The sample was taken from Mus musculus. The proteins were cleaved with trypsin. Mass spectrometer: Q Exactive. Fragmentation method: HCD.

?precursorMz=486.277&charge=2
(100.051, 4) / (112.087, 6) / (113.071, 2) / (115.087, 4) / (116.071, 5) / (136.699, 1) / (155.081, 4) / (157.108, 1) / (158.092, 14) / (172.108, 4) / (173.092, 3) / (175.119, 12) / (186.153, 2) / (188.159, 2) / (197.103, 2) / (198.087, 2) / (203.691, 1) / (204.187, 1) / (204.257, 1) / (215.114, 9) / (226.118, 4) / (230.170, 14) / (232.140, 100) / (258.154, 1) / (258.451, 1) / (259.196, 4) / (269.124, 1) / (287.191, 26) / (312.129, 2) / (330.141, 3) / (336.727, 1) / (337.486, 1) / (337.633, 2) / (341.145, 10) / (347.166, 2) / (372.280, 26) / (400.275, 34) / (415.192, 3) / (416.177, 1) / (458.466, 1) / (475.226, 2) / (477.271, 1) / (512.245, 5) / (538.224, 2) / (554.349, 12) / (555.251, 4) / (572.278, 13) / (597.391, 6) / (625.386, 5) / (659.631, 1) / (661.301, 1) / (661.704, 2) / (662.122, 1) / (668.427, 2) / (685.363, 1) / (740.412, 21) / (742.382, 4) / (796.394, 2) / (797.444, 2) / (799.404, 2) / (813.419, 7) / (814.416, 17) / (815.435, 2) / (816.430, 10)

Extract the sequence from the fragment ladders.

With m/z 486.277 and charge 2+, the precursor has a neutral mass of 970.539 Da.

Series: y; read from: C-terminus; start: water plus a proton (19.018):
y1 175.119: +156.101 = R
y2 232.140: +57.021 = G
y3 347.166: +115.026 = D
y? 475.226: +128.060 = a gap that could be Q, or A + G
y? 572.278: +97.052 = P
y? 685.363: +113.085 = L/I
MH+ exceeds the last y ion by 286.18, corresponding to G with the terminal +229.16

b series, N-terminal residue first, counted from a proton (1.007):
b1 287.191: +286.184 = G with the terminal +229.16
b2 400.275: +113.084 = L/I
b4 554.349: +154.074 = a gap that could be G + P
b5 625.386: +71.037 = A
b6 740.412: +115.026 = D
Remainder from the last b ion to MH+ minus water: 213.12 = a gap that could be G + R, or N + V

Joining the ladders at b 554.349 and y 475.226: 57.02 = G

It matches (+229.16)-GLPGADGR, which is 970.540 Da by calculation. The steps do not tell L from I, so the letters chosen there are not shown by the ladders.

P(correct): 0.99
Peak labels: 112.087 -> immonium R-17, 155.081 -> internal PG, 157.108 -> y1-18, 158.092 -> y1-17, 175.119 -> y1, 215.114 -> y2-17, 226.118 -> internal PGA, 230.170 -> whole tag, 232.140 -> y2, 259.196 -> a1, 287.191 -> b1, 330.141 -> y3-17, 341.145 -> internal PGAD, 347.166 -> y3, 372.280 -> a2, 400.275 -> b2, 475.226 -> y5, 477.271 -> prec-18^2+, 554.349 -> b4, 555.251 -> y6-17, 572.278 -> y6, 597.391 -> a5, 625.386 -> b5, 685.363 -> y7, 740.412 -> b6